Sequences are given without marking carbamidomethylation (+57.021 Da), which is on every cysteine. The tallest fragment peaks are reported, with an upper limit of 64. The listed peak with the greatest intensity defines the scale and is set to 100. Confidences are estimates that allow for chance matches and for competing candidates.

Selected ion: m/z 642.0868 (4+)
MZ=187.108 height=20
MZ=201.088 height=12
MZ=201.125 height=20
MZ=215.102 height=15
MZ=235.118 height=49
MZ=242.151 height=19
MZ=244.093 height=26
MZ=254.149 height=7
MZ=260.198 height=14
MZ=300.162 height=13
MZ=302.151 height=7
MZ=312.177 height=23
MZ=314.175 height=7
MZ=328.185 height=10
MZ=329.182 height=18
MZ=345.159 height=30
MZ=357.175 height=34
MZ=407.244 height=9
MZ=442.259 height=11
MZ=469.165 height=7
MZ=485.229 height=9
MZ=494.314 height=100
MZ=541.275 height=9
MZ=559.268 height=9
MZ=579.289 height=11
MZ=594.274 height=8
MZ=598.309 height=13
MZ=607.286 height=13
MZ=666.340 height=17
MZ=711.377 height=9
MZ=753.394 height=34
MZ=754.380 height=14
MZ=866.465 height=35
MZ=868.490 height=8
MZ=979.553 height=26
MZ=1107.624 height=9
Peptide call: VTSEGALAEMLGADLQILSGDPHLK
Estimated probability: 90%
Modifications: none; Molecular formula: C111H185N29O38S; Mass error: +1.0 ppm; Share of listed intensity explained: 39%; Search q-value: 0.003; Protein: Retinol-binding protein 3 (Rbp3, P49194); Protein's organism: Mus musculus; Precursor neutral mass: 2564.318 Da; Residues the ladder does not order: V1-T2, S3-L15, S19-D21, P22-H23, L24-K25
Identified fragments:
b2 201.125
int(GAL) 242.151
int(GAD) 244.093
y2 260.198
int(LAE) 314.175
y4 494.314
b8-H2O 711.377
y7 753.394
y9 979.553
y10 1107.624

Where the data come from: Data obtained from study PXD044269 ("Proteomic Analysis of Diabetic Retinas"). Organism: Mus musculus. The study asks how diabetes changes the retinal proteome and O-glycoproteome in mice. Retinas from streptozotocin-induced diabetic and vehicle-treated control mice were taken 12 weeks after injection and analysed by global GeLC-MS/MS proteomics, with a separate O-glycan enriched workflow. Experimental condition: strain: C57BL/6J; material: retina; extract: global proteome (no glycan enrichment). Digestion enzyme: trypsin. Instrument used: LTQ Orbitrap Velos. Fragmentation used: HCD.